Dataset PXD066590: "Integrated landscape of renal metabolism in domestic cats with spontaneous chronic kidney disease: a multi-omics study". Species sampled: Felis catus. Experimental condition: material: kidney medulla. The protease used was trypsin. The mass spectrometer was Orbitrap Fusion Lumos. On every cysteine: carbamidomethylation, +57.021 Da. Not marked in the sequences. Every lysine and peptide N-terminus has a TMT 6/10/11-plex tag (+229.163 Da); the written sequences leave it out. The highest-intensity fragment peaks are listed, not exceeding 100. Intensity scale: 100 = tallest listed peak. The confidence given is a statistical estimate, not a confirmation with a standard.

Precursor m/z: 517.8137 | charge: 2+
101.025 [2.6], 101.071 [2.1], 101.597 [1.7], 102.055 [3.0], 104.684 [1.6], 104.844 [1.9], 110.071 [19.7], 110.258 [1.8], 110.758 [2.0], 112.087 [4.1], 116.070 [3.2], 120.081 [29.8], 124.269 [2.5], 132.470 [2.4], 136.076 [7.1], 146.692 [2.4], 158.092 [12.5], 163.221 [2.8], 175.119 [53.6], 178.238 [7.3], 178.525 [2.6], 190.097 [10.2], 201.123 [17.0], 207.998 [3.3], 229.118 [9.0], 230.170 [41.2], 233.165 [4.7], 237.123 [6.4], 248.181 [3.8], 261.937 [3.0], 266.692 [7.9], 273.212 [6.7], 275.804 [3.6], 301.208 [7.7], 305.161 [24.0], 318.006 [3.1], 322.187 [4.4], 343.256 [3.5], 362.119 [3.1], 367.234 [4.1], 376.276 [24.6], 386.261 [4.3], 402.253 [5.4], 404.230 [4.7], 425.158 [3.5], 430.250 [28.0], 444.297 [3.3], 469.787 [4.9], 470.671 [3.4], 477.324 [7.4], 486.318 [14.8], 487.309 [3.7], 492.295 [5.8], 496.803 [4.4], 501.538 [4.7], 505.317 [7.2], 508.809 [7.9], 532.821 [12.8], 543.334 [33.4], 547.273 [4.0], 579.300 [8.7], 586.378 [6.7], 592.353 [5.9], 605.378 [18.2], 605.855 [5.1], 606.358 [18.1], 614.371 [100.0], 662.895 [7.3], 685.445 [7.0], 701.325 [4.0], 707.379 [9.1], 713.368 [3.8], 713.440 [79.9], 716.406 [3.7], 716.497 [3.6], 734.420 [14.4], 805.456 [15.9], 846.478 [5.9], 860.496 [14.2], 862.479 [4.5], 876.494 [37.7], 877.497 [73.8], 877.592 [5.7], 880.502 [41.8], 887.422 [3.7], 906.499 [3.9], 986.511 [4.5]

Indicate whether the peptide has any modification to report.
None.

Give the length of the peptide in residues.
The peptide is 7 residues long.

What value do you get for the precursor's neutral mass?
1033.613 Da [(m/z − 1.00728) × 2].

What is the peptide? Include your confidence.
1) AELAVFR [near certain, 99%]

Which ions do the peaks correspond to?
614.37 is b4+; 713.44 is b5+; 175.12 is y1+; 230.17 is intact tag; 543.33 is b3+; 120.08 is immonium F; 430.25 is b2+; 305.16 is y2-NH3+; 605.38 is y5+; 734.42 is y6+; 158.09 is y1-NH3+; 508.81 is precursor-H2O++; 301.21 is b1+; 685.45 is a5+; 273.21 is a1+; 586.38 is a4+; 492.30 is y4+; 402.25 is a2+; 404.23 is y3-NH3+; 322.19 is y2+; 112.09 is immonium R-NH3; 716.41 is y6-H2O+; 102.06 is immonium E

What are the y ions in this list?
y1, y2, y4, y5 and y6.

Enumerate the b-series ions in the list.
b1, b2, b3, b4 and b5.

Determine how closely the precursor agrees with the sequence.
Theory gives m/z 517.8134; the error is then +0.5 ppm.